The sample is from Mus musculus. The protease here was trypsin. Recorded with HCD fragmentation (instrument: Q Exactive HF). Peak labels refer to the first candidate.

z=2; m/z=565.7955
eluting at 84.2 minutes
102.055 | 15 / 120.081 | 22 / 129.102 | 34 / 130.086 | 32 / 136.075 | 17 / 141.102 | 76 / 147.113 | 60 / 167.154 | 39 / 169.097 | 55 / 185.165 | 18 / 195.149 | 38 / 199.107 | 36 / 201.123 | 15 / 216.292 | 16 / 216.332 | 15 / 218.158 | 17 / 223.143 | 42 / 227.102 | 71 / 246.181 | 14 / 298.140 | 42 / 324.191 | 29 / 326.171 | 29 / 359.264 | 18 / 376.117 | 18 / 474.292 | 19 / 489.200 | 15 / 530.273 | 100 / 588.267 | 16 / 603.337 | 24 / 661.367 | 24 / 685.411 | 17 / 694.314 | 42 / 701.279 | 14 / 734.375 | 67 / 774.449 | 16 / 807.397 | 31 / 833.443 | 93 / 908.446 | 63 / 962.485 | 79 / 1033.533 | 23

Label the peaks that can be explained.
147.11 is y1 +K; 246.18 is y2 +V; 359.26 is y3 +L; 474.29 is y4 +D; 603.34 is y5 +E; 734.38 is y6 +M; 833.44 is y7 +V; 962.49 is y8 +E; 530.27 is y9^2 +P; 169.10 is b2 +AP; 298.14 is b3 +E; 129.10 is y1-18; 130.09 is y1-17; 141.10 is a2; 199.11 is PE-28 internal; 227.10 is PE internal; 326.17 is PEV internal; 376.12 is MED internal; 489.20 is EVME internal; 701.28 is PEVMED internal; 102.06 is immonium E

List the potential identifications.
APEVMEDLVK (prob. 0.90)

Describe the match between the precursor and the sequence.
Computed m/z 565.7917, giving +6.7 ppm error.

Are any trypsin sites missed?
It has none.